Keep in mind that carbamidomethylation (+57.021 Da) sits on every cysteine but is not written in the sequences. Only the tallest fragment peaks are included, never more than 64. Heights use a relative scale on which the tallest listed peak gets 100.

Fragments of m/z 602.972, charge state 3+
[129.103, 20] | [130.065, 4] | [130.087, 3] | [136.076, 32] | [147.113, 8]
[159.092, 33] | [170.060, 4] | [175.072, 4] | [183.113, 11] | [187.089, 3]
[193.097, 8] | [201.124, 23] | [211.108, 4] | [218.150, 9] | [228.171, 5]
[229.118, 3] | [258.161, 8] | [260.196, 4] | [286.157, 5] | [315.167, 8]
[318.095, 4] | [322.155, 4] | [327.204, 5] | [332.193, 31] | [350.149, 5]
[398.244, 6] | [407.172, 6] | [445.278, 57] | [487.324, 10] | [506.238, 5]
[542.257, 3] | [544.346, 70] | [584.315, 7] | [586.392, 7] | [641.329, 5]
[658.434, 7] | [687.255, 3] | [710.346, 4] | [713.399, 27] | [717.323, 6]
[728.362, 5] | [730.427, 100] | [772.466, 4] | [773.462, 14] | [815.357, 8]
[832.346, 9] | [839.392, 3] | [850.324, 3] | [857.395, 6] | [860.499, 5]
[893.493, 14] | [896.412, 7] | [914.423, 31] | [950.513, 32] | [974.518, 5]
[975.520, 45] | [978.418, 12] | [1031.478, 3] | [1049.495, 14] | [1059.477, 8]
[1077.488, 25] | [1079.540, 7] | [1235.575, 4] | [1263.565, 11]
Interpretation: VKN[+0.9840]GPSGSEGYWVINAK (95%)
Calculated mass: 1805.8948 Da | Matched intensity: 75% | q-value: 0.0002 | Species: Trichoplusia ni | Neutral mass: 1805.894 Da | Order not shown by the fragments: V1-K2, N3-G7
Identified fragments:
[129.103, 20] "y1-H2O" | [130.065, 4] "n/a" | [130.087, 3] "y1-NH3" | [136.076, 32] "imm Y" | [147.113, 8] "y1"
[159.092, 33] "imm W" | [170.060, 4] "n/a" | [175.072, 4] "n/a" | [183.113, 11] "n/a" | [187.089, 3] "n/a"
[193.097, 8] "n/a" | [201.124, 23] "y2-NH3" | [211.108, 4] "n/a" | [218.150, 9] "y2" | [228.171, 5] "b2"
[229.118, 3] "n/a" | [258.161, 8] "internal WV-CO" | [260.196, 4] "n/a" | [286.157, 5] "internal WV" | [315.167, 8] "y3-NH3"
[318.095, 4] "n/a" | [322.155, 4] "internal YW-CO" | [327.204, 5] "internal VIN" | [332.193, 31] "y3" | [350.149, 5] "internal YW"
[398.244, 6] "n/a" | [407.172, 6] "internal GYW" | [445.278, 57] "y4" | [487.324, 10] "n/a" | [506.238, 5] "internal GYWV"
[542.257, 3] "n/a" | [544.346, 70] "y5" | [584.315, 7] "n/a" | [586.392, 7] "n/a" | [641.329, 5] "b7"
[658.434, 7] "n/a" | [687.255, 3] "n/a" | [710.346, 4] "b8-H2O" | [713.399, 27] "y6-NH3" | [717.323, 6] "n/a"
[728.362, 5] "b8" | [730.427, 100] "y6" | [772.466, 4] "n/a" | [773.462, 14] "n/a" | [815.357, 8] "n/a"
[832.346, 9] "n/a" | [839.392, 3] "b9-H2O" | [850.324, 3] "n/a" | [857.395, 6] "b9" | [860.499, 5] "n/a"
[893.493, 14] "y7" | [896.412, 7] "b10-H2O" | [914.423, 31] "b10" | [950.513, 32] "y8" | [974.518, 5] "n/a"
[975.520, 45] "n/a" | [978.418, 12] "n/a" | [1031.478, 3] "n/a" | [1049.495, 14] "a11" | [1059.477, 8] "b11-H2O"
[1077.488, 25] "b11" | [1079.540, 7] "n/a" | [1235.575, 4] "a12" | [1263.565, 11] "b12"

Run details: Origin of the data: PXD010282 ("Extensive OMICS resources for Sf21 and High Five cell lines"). Species in the dataset: Spodoptera frugiperda and Trichoplusia ni. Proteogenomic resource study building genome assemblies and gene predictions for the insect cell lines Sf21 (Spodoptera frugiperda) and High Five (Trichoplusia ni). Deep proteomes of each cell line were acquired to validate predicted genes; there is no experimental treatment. Recorded for this sample: strain: High Five; material: cells; extract: tryptic peptides, high pH reversed-phase prefractionated; method: MaxQuant Andromeda peak list, HCD FTMS. Peptides were produced with trypsin as the protease. Fragment peaks have been charge-reduced to 1+ wherever their charge could be determined.